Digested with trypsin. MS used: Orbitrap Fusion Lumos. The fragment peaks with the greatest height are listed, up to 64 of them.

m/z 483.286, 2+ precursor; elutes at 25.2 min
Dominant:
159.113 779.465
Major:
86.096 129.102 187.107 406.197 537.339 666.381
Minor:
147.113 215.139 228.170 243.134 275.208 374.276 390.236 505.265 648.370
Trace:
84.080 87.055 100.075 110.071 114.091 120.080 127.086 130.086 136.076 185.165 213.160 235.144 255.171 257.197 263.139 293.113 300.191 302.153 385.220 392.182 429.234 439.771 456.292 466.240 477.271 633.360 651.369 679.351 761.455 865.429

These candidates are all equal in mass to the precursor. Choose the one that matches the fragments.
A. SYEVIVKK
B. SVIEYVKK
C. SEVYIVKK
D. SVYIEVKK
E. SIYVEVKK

The peptide is SVIEYVKK (B).

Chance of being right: 99%
Labelled peaks:
- 159.113: a2
- 779.465: y6
- 187.107: b2
- 666.381: y5
- 86.096: imm. L/I
- 129.102: y1-H2O
- 537.339: y4
- 406.197: internal IEY
- 275.208: y2
- 390.236: y6^2+
- 243.134: internal IE
- 147.113: y1
- 228.170: internal VK
- 374.276: y3
- 215.139: internal IE-CO
- 648.370: y5-H2O
- 505.265: internal VIEY
- 293.113: internal EY
- 130.086: y1-NH3
- 185.165: internal VI-CO
- 300.191: b3
- 84.080: imm. K-NH3
- 392.182: internal EYV
- 257.197: y2-H2O
- 429.234: b4
- 136.076: imm. Y
- 761.455: y6-H2O
- 235.144: internal YV-CO
- 213.160: internal VI
- 439.771: y7^2+
- 263.139: internal YV